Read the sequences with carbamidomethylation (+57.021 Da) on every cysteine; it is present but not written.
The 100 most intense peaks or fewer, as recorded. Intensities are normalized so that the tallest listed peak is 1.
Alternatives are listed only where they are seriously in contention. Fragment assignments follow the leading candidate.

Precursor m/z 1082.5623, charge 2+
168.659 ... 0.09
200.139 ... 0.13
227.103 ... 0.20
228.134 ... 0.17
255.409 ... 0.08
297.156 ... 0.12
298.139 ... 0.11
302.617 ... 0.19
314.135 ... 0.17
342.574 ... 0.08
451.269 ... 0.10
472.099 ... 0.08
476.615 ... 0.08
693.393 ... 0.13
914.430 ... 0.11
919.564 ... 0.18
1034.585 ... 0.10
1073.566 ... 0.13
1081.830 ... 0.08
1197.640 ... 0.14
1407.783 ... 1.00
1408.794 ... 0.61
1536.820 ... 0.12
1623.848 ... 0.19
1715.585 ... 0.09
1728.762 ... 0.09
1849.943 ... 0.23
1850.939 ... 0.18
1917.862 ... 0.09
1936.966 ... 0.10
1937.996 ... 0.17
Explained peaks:
200.139  a2
227.103  PE internal
228.134  b2
297.156  b3-H2O
298.139  b3-NH3
314.135  SPE internal
451.269  y3
693.393  y5
919.564  y7
1034.585  y8
1073.566  precursor-H2O^2
1197.640  y9
1407.783  y11
1408.794  y11 13C
1536.820  y12
1623.848  y13
1849.943  y15
1850.939  y15 13C
1936.966  y16
Rank 1: QVSPESEPIYDLILELYR 99%
PTMs: none | Calculated monoisotopic mass: 2163.1100 Da | Error: +0.0 ppm | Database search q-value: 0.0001 | Protein: Dipeptidyl peptidase 3 (ASPBRDRAFT_44409, A0A1L9UIK4) | Position in protein: 55-72 | Observed mass: 2163.110 Da | Order taken from the database: Q1-V2, P4-E5, P8-I9, L14-E15, L16-R18

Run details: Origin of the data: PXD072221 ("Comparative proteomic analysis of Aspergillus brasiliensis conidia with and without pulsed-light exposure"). The origin of the sample is Aspergillus brasiliensis CBS 101740. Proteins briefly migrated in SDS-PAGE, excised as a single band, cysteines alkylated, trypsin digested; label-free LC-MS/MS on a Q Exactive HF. Sample conditions: strain: CBS 101740; material: conidia; treatment: untreated control; dose: 0 J/cm2. The digestion used trypsin. Acquisition was done on Q Exactive HF.